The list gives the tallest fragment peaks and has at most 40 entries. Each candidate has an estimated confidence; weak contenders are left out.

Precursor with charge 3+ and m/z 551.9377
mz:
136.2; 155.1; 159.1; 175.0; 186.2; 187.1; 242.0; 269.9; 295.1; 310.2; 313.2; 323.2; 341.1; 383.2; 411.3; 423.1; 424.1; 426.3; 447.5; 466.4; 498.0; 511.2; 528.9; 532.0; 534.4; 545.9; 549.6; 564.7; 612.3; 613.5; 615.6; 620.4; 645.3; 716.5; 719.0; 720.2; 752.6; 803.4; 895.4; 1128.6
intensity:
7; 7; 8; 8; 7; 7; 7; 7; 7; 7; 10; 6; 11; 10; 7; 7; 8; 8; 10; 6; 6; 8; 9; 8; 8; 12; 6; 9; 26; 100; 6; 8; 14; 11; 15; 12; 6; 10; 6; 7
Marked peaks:
| m/z | ion |
|---|---|
| 175.0 | y1 |
| 295.1 | y2-NH3 |
| 323.2 | y5++ |
| 341.1 | b4-NH3 |
| 383.2 | y3 |
| 411.3 | b5-H2O |
| 426.3 | b9++ |
| 545.9 | precursor-H2O+++ |
| 564.7 | y10++ |
| 613.5 | y11++ |
| 645.3 | y5 |
| 716.5 | y6 |
| 719.0 | y14-H2O++ |
| 803.4 | y7 |
| 1128.6 | y10 |
Best candidate: QASAAPPDLSAFDAHR
ID confidence: secure
PTMs: none | Monoisotopic mass: 1652.7907 Da | Matched intensity: 53% | Order not fixed by the main ion series: Q1-A5, P7-L9, F12-D13, A14-H15

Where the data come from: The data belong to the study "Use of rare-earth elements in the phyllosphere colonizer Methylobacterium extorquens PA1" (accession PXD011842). Source species: Methylorubrum extorquens PA1. Sample conditions: strain: PA1; material: bacterial cells. Protease used: trypsin. Measured on Orbitrap Fusion (HCD). Fragment m/z values are accurate only to about 0.5.